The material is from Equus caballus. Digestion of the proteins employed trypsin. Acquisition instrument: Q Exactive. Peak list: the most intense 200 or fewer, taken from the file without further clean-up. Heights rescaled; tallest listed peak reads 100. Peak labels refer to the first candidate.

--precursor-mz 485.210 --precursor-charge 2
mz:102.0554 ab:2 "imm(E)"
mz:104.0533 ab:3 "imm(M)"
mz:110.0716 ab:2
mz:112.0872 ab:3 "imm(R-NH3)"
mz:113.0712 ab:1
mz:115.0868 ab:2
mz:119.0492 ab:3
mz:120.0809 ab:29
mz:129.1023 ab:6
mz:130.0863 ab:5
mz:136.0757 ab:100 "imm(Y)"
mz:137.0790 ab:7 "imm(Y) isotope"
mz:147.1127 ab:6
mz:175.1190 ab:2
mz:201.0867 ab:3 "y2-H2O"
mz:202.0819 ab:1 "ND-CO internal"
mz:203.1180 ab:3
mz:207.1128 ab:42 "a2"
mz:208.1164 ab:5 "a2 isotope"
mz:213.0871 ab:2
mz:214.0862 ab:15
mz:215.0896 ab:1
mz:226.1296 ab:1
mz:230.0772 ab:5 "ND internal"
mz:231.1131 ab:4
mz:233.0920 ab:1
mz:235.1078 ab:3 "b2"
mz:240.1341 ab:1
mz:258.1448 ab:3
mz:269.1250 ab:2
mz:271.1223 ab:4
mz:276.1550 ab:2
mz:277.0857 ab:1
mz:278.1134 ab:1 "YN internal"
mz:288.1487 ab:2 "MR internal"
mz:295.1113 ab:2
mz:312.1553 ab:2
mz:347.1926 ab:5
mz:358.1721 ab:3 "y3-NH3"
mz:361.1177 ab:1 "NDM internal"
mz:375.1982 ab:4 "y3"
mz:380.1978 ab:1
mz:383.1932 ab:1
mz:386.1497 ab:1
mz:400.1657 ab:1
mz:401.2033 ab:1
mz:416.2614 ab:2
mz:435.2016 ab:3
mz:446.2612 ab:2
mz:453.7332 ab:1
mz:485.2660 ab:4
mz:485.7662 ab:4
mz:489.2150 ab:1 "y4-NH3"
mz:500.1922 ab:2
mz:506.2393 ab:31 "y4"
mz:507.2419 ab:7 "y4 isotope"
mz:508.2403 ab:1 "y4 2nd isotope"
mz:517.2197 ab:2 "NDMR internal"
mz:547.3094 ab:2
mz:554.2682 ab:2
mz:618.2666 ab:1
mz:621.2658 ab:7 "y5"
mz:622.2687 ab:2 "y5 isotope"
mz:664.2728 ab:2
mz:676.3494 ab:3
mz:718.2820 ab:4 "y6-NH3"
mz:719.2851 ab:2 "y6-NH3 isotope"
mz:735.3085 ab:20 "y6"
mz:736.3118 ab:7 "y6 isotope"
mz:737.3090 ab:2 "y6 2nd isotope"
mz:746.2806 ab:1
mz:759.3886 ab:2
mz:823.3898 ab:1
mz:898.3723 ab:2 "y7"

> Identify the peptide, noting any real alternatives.
AYNDMREA (confidence 0.99)

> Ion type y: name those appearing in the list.
y3, y4, y5, y6 and y7.

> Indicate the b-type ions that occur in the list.
b2.

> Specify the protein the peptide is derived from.
Serum amyloid A protein (SAA1, P19857), residues 18 to 25; it is shared, with other genes numbering 5.

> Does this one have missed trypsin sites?
1 missed, following R6.